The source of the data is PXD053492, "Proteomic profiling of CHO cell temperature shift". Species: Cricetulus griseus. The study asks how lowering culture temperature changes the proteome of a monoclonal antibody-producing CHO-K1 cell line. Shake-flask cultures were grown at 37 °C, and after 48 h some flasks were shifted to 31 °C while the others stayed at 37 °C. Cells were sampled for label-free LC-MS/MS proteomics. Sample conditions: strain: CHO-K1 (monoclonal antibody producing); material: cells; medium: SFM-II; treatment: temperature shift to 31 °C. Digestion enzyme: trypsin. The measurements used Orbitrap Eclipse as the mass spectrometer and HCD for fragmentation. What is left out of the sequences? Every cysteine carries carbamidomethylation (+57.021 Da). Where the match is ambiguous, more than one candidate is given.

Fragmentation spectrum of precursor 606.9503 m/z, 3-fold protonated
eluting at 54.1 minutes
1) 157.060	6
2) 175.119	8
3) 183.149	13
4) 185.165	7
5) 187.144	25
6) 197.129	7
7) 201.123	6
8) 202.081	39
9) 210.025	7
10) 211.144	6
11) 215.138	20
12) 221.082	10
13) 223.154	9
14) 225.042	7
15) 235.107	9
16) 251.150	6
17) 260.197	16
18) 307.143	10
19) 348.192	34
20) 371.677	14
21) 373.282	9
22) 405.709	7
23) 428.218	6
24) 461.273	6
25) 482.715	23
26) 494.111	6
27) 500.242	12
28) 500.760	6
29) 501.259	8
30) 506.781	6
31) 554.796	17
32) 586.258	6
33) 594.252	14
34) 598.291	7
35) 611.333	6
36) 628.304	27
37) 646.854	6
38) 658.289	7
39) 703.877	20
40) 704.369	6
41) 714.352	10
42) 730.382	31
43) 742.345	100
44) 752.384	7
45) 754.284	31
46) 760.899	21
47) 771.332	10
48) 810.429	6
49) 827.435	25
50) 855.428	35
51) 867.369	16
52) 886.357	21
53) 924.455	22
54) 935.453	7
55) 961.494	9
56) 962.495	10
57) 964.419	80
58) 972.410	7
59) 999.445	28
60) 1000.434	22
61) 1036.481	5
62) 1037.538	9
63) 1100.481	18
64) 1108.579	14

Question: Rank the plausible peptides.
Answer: DRVEQNLPLCGTECK, probability 0.99

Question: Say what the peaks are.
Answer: b6 (742.35), y8 (964.42), b7 (855.43), y6 (754.28), b5 (628.30), a7 (827.44), y8²⁺ (482.72), y7 (867.37), y5 (594.25), b6²⁺ (371.68), b4 (500.24), a6 (714.35), y2 (307.14), b8-NH3 (935.45), internal PLCGTE (658.29), b7²⁺ (428.22)

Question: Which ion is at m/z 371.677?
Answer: Peak m/z 371.677 -> b6²⁺: the first 6 residues (DRVEQN), charge 2+.